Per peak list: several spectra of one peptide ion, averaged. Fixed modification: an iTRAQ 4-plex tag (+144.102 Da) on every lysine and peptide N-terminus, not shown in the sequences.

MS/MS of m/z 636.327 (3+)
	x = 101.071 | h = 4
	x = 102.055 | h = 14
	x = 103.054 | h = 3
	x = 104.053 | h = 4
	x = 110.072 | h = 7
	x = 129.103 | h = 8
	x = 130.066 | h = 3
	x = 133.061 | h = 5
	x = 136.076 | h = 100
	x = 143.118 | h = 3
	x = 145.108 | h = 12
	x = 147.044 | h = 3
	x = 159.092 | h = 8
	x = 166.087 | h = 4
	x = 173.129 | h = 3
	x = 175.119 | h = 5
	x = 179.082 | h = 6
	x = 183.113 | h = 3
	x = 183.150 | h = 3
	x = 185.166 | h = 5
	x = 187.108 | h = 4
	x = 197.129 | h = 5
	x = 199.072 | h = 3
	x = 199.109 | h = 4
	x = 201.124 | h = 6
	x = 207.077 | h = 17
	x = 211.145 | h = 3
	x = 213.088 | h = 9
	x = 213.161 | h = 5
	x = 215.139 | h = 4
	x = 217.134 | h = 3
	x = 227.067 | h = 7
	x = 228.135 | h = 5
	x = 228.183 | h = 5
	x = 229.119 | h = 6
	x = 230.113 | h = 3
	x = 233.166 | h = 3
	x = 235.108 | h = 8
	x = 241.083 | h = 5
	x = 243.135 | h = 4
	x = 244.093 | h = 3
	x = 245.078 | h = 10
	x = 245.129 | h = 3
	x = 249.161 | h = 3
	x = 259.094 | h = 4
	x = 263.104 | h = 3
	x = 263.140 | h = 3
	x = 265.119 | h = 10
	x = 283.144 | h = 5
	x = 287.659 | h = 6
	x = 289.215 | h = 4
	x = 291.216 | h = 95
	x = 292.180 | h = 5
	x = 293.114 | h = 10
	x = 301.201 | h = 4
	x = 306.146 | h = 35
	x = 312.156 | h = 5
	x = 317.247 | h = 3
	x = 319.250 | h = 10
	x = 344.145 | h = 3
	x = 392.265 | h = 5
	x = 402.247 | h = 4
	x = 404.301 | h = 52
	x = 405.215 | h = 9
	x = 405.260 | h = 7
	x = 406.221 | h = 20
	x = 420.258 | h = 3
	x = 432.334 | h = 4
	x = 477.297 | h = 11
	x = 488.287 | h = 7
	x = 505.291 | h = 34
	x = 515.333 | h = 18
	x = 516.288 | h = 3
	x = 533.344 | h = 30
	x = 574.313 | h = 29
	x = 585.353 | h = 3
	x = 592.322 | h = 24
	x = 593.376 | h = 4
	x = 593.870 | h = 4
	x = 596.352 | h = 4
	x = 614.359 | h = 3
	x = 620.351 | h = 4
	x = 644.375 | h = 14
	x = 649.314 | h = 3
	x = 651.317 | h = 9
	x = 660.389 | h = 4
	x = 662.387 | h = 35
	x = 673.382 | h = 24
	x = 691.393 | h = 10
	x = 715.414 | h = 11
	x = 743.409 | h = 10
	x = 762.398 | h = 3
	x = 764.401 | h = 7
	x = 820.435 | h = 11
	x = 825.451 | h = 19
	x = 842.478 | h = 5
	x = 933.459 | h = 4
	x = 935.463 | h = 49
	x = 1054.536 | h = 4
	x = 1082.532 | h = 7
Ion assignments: y_1 (291.22) | y_2 (404.30) | y_3 (533.34) | y_4 (662.39) | y_5 (825.45) | b_1 (292.18) | b_2 (406.22) | b_3 (505.29) | b_4 (592.32) | b_5 (691.39) | b_6 (820.44) | b_7 (935.46) | b_8 (1082.53) | y_3-H2O (515.33) | y_4-H2O (644.38) | b_4-H2O (574.31) | b_5-H2O (673.38) | a_3 (477.30) | a_8 (1054.54) | internal VS (187.11) | internal VE-CO (201.12) | internal EL-CO (215.14) | internal ED-H2O (227.07) | internal VE (229.12) | internal DF-CO (235.11) | internal EE-H2O (241.08) | internal EL (243.14) | internal ED (245.08) | internal EE (259.09) | internal DF (263.10) | internal YE-CO (265.12) | internal YE (293.11) | internal VED (344.15) | imm(E) (102.06) | imm(Y) (136.08) | tag ion (145.11)
Best match: FNVSVEDFYEELK
Conf.: 99%
Molecular formula: C83[13C]6H131N17[15N]2O27; Calculated mass: 1905.9604 Da; Residues the ladder does not order: none

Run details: The material is from Plasmodium falciparum. How were the ions fragmented? By HCD.